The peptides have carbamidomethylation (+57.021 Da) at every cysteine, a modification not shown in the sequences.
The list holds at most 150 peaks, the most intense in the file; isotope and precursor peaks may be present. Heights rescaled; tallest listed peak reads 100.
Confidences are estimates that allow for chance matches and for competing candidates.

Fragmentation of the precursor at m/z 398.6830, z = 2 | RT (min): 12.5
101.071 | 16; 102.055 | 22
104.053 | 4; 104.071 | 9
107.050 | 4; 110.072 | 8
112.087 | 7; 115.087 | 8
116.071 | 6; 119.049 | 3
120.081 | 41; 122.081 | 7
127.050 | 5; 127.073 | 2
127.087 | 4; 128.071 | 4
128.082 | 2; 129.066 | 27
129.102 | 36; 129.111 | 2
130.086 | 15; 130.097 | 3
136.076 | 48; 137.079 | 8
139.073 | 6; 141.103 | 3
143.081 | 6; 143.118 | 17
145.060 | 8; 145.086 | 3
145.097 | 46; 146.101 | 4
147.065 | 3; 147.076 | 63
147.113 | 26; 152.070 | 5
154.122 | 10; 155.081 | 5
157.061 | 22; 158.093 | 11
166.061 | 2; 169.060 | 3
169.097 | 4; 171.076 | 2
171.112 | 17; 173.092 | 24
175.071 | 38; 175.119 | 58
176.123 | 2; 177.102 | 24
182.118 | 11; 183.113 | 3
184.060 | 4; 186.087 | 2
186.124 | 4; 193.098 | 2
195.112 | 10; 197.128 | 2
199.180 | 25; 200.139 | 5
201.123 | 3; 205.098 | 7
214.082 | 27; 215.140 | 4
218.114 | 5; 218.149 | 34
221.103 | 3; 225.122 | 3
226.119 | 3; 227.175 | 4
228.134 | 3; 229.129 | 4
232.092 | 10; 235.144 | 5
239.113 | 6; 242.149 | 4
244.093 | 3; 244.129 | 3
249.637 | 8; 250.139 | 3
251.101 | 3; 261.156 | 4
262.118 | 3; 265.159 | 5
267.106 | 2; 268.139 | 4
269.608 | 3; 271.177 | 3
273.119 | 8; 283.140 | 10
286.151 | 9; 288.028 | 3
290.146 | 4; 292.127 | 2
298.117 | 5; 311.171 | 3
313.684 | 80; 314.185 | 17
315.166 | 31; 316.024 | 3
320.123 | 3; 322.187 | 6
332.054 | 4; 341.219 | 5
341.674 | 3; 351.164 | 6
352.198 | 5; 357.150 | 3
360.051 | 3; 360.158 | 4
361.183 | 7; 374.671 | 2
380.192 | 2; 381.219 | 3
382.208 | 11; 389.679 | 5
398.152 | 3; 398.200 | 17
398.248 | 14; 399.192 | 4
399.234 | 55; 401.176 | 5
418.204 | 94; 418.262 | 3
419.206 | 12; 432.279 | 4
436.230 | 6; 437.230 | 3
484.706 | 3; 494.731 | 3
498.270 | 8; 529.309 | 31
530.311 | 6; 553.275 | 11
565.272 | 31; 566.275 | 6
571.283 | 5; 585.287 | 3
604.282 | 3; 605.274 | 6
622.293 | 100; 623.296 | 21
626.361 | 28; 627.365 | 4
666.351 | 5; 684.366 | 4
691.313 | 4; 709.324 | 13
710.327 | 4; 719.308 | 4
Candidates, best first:
  SSGFGADR 99%
Modified residues: none | Precursor mass error: +0.4 ppm | Matched intensity: 36% | Order taken from the database: none
Fragment ions:
ion	m/z
y6	622.29
y4	418.20
a2	147.08
y1	175.12
F immonium	120.08
b2	175.07
y5	565.27
b3-H2O	214.08
b2-H2O	157.06
y6 iso1	623.30
y7	709.32
y4 iso1	419.21
y1-NH3	158.09
y5^2	283.14
b3	232.09
y2-NH3	273.12
y3	361.18
R-NH3 immonium	112.09
y5 iso1	566.28
precursor-H2O^2	389.68
y4-NH3	401.18
y7-H2O	691.31
y2	290.15
y7 iso1	710.33
y6-H2O	604.28
GFG internal	262.12
GAD internal	244.09
SGF internal	292.13
y1 iso1	176.12

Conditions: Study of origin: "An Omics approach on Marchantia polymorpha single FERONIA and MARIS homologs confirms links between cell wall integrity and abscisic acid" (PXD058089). Sample organism: Marchantia polymorpha. Sample details: run type: fraction series; material: thallus with rhizoids; pooled conditions: Tak-1, Tak-2, Mpfer-1, Mpmri-1; extract: strong cation exchange fractionation; fraction: SCX fraction 6. Peptides were generated by digestion with trypsin. Instrument used: Q Exactive Plus. Fragmentation used: HCD.